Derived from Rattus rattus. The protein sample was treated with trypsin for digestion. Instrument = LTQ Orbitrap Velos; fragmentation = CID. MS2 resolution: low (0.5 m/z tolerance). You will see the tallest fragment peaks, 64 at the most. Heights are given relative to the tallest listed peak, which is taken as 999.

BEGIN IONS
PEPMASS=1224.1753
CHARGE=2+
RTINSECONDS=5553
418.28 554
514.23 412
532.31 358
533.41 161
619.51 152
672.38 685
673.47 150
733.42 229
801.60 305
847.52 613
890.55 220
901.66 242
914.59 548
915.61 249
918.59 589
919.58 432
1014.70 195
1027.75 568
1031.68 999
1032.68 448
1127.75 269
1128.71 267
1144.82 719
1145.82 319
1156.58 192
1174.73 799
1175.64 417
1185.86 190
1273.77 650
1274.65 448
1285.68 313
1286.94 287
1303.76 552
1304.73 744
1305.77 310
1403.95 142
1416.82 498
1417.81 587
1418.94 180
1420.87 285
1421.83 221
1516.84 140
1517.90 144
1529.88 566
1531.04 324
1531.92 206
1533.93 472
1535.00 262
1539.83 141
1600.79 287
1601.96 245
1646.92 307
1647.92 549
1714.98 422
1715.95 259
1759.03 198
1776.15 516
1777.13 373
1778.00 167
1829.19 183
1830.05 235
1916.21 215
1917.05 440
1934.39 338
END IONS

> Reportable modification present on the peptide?
Yes, specifically an iTRAQ 8-plex tag on the N-terminus.

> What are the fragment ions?
672.38 = y_6+, 801.60 = y_7+ +E, 914.59 = y_8+ +L, 1027.75 = y_9+ +L, 1174.73 = y_10+ +F, 1303.76 = y_11+ +E, 1416.82 = y_12+ +I, 1529.88 = y_13+ +L, 1714.98 = y_15+ +NA, 1829.19 = y_16+ +N, 418.28 = b_1+ +[iTRAQ8plex]-L, 532.31 = b_2+ +N, 619.51 = b_3+ +S, 733.42 = b_4+ +N, 847.52 = b_5+ +N, 918.59 = b_6+ +A, 1031.68 = b_7+ +L, 1144.82 = b_8+ +I, 1273.77 = b_9+ +E, 1420.87 = b_10+ +F, 1533.93 = b_11+ +L, 1646.92 = b_12+ +L, 1776.15 = b_13+ +E, 901.66 = b_6-NH3+, 1014.70 = b_7-NH3+, 1127.75 = b_8-NH3+, 1516.84 = b_11-NH3+, 1759.03 = b_13-NH3+, 1917.05 = b_15-NH3+, 890.55 = a_6+, 514.23 = y_4+ or y_9++, 1916.21 = y_17+ or b_15-H2O+, 533.41 = b_2+ 13C, 673.47 = y_6+ 13C, 915.61 = y_8+ 13C, 919.58 = b_6+ 13C, 1032.68 = b_7+ 13C, 1145.82 = b_8+ 13C, 1175.64 = y_10+ 13C, 1274.65 = b_9+ 13C, 1421.83 = b_10+ 13C, 1517.90 = b_11-NH3+ 13C, 1531.04 = y_13+ 13C, 1535.00 = b_11+ 13C, 1715.95 = y_15+ 13C, 1777.13 = b_13+ 13C, 1830.05 = y_16+ 13C

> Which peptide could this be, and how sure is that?
[iTRAQ8plex]-LNSNNALIEFLLEGTPEIR (99%)

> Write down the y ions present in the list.
y6, y7, y8, y9, y10, y11, y12, y13, y15 and y16.

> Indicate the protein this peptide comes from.
Conserved oligomeric Golgi complex subunit 3 (Cog3, A0ABK0LEZ8, Rattus norvegicus), residues 727 to 745 (other genes whose proteins hold it: 1).

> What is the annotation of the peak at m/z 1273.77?
m/z 1273.77 represents b_9+, namely the first 9 residues (LNSNNALIE), charge 1+.

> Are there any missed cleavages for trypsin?
The peptide contains none.